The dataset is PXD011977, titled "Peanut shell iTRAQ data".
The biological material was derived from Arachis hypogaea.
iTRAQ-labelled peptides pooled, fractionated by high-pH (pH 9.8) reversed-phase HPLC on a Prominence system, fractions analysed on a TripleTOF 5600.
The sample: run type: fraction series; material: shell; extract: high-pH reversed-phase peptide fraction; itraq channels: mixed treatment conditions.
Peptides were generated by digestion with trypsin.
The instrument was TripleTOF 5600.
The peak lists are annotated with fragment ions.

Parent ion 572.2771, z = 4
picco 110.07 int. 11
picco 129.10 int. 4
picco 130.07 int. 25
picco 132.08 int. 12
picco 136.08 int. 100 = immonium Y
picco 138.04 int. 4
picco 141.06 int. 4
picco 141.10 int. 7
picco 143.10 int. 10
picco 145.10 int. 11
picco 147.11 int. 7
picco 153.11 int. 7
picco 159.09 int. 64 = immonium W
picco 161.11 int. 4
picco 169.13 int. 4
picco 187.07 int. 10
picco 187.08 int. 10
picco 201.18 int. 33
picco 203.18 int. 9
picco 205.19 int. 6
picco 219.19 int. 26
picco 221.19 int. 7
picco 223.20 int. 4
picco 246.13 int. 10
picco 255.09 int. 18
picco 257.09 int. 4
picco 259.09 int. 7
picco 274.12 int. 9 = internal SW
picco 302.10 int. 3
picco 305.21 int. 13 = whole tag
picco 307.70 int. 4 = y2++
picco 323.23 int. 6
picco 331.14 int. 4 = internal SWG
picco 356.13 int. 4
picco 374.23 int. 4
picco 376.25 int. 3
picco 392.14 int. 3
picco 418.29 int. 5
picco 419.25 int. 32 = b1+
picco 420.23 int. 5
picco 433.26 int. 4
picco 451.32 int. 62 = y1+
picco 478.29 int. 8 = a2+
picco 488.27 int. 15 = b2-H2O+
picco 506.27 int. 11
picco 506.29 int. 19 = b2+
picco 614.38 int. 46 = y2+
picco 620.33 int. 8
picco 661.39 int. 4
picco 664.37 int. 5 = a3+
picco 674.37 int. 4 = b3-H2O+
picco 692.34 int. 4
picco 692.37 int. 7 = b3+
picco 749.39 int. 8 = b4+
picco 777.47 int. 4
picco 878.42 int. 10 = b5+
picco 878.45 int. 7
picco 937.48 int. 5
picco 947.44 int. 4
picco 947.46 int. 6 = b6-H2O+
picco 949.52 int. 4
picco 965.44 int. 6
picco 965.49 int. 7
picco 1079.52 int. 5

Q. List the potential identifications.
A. [iTRAQ8plex]-NSWGESWGEDGYYK[iTRAQ8plex] (prob. 0.99)

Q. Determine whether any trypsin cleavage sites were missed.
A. No missed cleavages.

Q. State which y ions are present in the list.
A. y1 and y2.

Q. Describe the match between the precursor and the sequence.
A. The error is -2.5 ppm, given a calculated m/z of 572.2785.

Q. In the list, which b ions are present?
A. b1, b2, b3, b4 and b5.